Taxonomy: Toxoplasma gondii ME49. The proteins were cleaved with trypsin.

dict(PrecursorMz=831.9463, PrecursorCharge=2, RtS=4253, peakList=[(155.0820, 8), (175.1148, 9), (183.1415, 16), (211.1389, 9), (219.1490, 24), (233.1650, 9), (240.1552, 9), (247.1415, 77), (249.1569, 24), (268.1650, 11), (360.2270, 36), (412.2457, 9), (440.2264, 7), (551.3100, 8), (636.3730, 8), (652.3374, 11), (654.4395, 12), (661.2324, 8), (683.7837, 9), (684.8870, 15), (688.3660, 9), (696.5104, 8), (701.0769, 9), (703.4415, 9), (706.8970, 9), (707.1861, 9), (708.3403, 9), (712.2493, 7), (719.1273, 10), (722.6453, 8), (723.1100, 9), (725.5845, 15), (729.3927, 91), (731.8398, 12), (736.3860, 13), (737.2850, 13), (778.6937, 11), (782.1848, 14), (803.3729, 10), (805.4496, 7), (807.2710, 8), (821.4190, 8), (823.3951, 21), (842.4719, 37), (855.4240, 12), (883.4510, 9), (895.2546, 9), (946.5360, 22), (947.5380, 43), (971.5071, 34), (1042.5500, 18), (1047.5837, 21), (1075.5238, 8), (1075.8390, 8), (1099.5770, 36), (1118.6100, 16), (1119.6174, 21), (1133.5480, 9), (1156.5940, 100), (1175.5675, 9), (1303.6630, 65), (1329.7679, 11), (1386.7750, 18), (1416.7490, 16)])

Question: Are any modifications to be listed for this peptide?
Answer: No, none to report.

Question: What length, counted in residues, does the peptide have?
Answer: Peptide length = 15 residues.

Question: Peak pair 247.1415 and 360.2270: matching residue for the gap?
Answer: A difference of 113.0855 is observed; it matches leucine or isoleucine (L/I), residue mass 113.0841.

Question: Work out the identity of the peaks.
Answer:
  729.3927 y6
  842.4719 y7
  971.5071 y8
  1042.5500 y9
  1099.5770 y10
  1156.5940 y11
  1303.6630 y12
  652.3374 y12²⁺
  1416.7490 y13
  247.1415 b2
  360.2270 b3
  821.4190 b8
  219.1490 a2

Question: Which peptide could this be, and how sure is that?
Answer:
1. VFLFGGAELPEQVTR	0.99

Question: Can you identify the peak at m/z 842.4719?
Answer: Peak m/z 842.4719 -> y7: the last 7 residues (LPEQVTR), charge 1+.

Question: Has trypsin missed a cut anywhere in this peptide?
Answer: Zero missed sites.